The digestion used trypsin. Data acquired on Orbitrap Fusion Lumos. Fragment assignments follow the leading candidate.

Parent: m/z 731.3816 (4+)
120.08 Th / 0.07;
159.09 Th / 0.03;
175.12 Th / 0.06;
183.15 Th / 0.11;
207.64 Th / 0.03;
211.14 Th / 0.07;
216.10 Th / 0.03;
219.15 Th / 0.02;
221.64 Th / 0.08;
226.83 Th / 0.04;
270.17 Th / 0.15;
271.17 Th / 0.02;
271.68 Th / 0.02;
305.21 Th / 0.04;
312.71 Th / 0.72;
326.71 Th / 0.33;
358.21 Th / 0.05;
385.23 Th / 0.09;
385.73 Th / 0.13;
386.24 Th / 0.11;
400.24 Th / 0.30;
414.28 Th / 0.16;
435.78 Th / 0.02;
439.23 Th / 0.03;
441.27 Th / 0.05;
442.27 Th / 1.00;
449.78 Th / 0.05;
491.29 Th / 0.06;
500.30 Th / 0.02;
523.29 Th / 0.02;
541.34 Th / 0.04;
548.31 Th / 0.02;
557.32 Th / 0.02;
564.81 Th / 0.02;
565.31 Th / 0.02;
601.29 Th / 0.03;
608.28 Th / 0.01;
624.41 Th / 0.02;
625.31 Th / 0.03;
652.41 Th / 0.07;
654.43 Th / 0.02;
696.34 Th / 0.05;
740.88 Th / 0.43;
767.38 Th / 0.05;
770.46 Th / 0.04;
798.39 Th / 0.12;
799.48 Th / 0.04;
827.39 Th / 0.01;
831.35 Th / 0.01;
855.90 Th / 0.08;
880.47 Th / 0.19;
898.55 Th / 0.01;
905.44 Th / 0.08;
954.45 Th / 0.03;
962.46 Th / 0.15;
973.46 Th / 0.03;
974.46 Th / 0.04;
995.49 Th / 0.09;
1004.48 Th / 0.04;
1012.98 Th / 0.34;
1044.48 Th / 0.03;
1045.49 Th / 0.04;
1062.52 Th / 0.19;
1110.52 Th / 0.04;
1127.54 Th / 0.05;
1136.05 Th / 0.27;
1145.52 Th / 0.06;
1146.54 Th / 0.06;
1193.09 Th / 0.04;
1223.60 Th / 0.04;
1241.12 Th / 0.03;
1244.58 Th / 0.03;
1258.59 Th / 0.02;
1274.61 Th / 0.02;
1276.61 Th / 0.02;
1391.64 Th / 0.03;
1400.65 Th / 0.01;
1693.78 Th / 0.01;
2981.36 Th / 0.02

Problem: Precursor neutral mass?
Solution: Neutral mass: 2921.497 Da; formula: (m/z − 1.00728) × 4.

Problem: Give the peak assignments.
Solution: imm. F (120.08), imm. W (159.09), y1 (175.12), internal PL-CO (183.15), internal PL (211.14), internal TN (216.10), b1^2 (221.64), b2^2 (270.17), intact tag (305.21), b3^2 (326.71), internal PLF (358.21), b4^2 (400.24), a1 (414.28), y3 (439.23), b1 (442.27), b5^2 (449.78), b6-H2O^2 (491.29), b6^2 (500.30), b7-H2O^2 (548.31), b7^2 (557.32), y4-NH3 (608.28), a3 (624.41), y4 (625.31), b3 (652.41), y5 (696.34), y12^2 (740.88), y6 (767.38), y13^2 (798.39), b4 (799.48), y14^2 (855.90), y7 (880.47), b5 (898.55), y15^2 (905.44), y16^2 (962.46), y8 (995.49), y17-NH3^2 (1004.48), y17^2 (1012.98), y18^2 (1062.52), y9 (1110.52), y19-NH3^2 (1127.54), y19^2 (1136.05), y10 (1223.60), y21^2 (1241.12), y14-NH3 (1693.78)

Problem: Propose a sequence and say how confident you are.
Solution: (+304.21)-HPLFVTNVDDTRLDDIAAWTYR (confidence 99%)